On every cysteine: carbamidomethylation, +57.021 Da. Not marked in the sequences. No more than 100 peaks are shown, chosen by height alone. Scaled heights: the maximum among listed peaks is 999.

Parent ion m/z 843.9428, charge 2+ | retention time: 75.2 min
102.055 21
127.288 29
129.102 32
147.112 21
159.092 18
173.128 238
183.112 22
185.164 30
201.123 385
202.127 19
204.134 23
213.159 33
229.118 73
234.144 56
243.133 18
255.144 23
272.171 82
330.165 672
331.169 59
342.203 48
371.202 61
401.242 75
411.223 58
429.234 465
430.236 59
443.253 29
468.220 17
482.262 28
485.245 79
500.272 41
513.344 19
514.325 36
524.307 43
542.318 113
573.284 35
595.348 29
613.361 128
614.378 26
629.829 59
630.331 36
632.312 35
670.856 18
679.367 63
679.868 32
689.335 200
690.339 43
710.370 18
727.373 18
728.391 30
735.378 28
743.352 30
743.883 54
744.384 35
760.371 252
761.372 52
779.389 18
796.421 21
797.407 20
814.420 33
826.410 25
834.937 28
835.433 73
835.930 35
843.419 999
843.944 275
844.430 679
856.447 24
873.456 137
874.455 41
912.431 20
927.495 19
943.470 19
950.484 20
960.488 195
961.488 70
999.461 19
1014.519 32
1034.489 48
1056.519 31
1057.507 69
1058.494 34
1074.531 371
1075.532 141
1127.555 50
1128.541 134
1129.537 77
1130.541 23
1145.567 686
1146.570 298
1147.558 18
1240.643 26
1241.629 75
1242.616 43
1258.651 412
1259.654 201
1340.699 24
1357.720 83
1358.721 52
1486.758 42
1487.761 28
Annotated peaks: 102.06 = imm E; 129.10 = y1-H2O; 147.11 = y1; 173.13 = a2; 183.11 = b2-H2O; 185.16 = int VI-CO; 201.12 = b2; 202.13 = b2+i; 213.16 = int VI; 229.12 = int EV; 234.14 = y2; 243.13 = int LE; 330.17 = b3; 331.17 = b3+i; 342.20 = int LEV; 371.20 = y3; 411.22 = b4-H2O; 429.23 = b4; 430.24 = b4+i; 468.22 = y4-NH3; 485.25 = y4; 514.33 = a5; 524.31 = b5-H2O; 542.32 = b5; 573.28 = y11(2+); 595.35 = b6-H2O; 629.83 = y12(2+); 630.33 = y12(2+)+i; 632.31 = y5; 670.86 = y13-NH3(2+); 679.37 = y13(2+); 679.87 = y13(2+)+i; 689.34 = y6; 690.34 = y6+i; 710.37 = b7-NH3; 727.37 = b14(2+); 743.35 = y7-NH3; 743.88 = y14(2+); 744.38 = y14(2+)+i; 760.37 = y7; 761.37 = y7+i; 796.42 = b8-H2O; 797.41 = b8-NH3; 814.42 = b8; 834.94 = precursor-H2O(2+); 835.43 = precursor-NH3(2+); 835.93 = precursor-NH3(2+)+i; 843.94 = precursor(2+); 873.46 = y8; 874.46 = y8+i; 960.49 = y9; 961.49 = y9+i; 1056.52 = y10-H2O; 1057.51 = y10-NH3; 1074.53 = y10; 1075.53 = y10+i; 1127.56 = y11-H2O; 1128.54 = y11-NH3; 1129.54 = y11-NH3+i; 1130.54 = y11-NH3+2i; 1145.57 = y11; 1146.57 = y11+i; 1240.64 = y12-H2O; 1241.63 = y12-NH3; 1258.65 = y12; 1259.65 = y12+i; 1340.70 = y13-NH3; 1357.72 = y13; 1358.72 = y13+i; 1486.76 = y14; 1487.76 = y14+i
Candidate sequences:
1. SLEVIANSLAGFNHSK (prob. 0.99)
Modifications: none; Theoretical neutral mass: 1685.8737 Da; Intensity explained: 74%; Cleavages seen: 14 of 15; Neutral mass: 1685.871 Da; Order not shown by the fragments: S1-L2

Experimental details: The proteins underwent trypsin digestion. How were the spectra acquired? On Orbitrap Exploris 480, using HCD.